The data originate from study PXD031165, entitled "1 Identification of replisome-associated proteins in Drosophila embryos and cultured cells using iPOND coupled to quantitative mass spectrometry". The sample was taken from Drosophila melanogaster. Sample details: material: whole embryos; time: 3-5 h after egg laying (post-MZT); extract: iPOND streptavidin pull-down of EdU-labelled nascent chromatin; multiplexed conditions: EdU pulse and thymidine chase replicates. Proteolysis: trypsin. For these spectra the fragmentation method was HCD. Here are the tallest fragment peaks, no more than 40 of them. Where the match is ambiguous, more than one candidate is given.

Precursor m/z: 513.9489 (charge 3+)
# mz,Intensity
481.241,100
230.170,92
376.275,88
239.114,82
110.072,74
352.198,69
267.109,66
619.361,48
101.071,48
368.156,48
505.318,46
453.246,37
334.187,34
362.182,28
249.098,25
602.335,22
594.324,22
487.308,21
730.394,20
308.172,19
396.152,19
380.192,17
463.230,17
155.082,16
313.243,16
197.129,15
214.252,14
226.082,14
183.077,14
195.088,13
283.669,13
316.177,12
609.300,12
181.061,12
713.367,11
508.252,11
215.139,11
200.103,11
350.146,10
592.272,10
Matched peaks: 376.275 (y1+ +K(+229.16)) | 505.318 (y2+ +E) | 619.361 (y3+ +N) | 215.139 (b2+ +IT) | 352.198 (b3+ +H) | 481.241 (b4+ +E) | 594.324 (b5+ +I) | 487.308 (y2-H2O+) | 602.335 (y3-NH3+) | 730.394 (y4-NH3+) | 197.129 (b2-H2O+) | 334.187 (b3-H2O+) | 463.230 (b4-H2O+) | 453.246 (a4+) | 200.103 (int(QA)) | 239.114 (int(TH)) | 249.098 (int(HE-H2O)) | 267.109 (int(HE)) | 350.146 (int(THE-H2O)) | 362.182 (int(HEI-H2O)) | 368.156 (int(THE)) | 380.192 (int(HEI)) | 508.252 (int(HEIQ)) | 101.071 (immonium Q) | 110.072 (immonium H) | 230.170 (tag ion)
Putative peptide: ITHEIQAQNEK(+229.16), 0.99
Modified residues: a TMT 6/10/11-plex tag on K11
Molecular formula: C63[13C]4H111N18[15N]O22
Calculated monoisotopic mass: 1538.8256 Da
Matched intensity: 84%
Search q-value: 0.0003
Source protein: Tat-binding protein-1 (Rpt5, Q9XZC3)
Protein positions: 55-65
Residues whose order the peaks leave open: I1-T2, Q6-Q8